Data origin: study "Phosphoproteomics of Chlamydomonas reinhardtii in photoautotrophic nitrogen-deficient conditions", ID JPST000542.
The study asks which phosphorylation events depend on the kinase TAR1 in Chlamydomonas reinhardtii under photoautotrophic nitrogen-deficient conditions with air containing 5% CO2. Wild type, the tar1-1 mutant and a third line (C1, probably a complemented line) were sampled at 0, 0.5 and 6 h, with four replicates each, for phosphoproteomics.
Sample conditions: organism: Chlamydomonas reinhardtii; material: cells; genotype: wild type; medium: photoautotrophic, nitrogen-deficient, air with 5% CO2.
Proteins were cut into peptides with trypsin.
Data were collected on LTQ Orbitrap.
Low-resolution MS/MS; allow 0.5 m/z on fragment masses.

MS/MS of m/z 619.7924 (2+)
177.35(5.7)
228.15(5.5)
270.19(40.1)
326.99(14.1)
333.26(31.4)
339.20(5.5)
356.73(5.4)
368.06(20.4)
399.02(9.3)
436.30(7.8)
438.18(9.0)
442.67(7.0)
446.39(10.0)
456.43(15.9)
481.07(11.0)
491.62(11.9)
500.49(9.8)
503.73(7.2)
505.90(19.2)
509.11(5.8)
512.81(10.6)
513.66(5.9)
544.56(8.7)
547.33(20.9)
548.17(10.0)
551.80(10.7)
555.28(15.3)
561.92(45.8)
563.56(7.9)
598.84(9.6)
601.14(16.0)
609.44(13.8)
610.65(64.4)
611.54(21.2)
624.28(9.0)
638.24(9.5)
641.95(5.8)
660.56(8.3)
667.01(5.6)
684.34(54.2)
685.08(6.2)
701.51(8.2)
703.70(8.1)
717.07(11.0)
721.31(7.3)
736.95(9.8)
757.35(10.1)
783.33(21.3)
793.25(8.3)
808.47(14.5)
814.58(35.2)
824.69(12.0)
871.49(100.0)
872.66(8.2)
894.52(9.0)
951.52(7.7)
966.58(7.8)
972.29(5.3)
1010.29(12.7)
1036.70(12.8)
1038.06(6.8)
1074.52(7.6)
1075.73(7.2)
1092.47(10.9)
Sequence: S(ph)AEGPGLTLSAR
Confidence: 0.99
Formula: C48H84N15O21P | Calculated monoisotopic mass: 1237.5704 Da | Share of listed intensity explained: 42% | Bonds covered: 5 of 11 | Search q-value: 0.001 | Observed mass: 1237.570 Da | Order not shown by the fragments: S1-E3, P5-L7, S10-R12
What each peak is: 228.15 (y2-H2O), 270.19 (b3-H3PO4), 326.99 (b4-H3PO4), 333.26 (y3), 368.06 (b3), 436.30 (y9 2+), 446.39 (y4), 547.33 (y5), 548.17 (y5 isotope), 610.65 (prec-H2O 2+), 793.25 (b8), 808.47 (b9-H3PO4), 814.58 (y8), 871.49 (y9), 872.66 (y9 isotope), 966.58 (b11-H3PO4)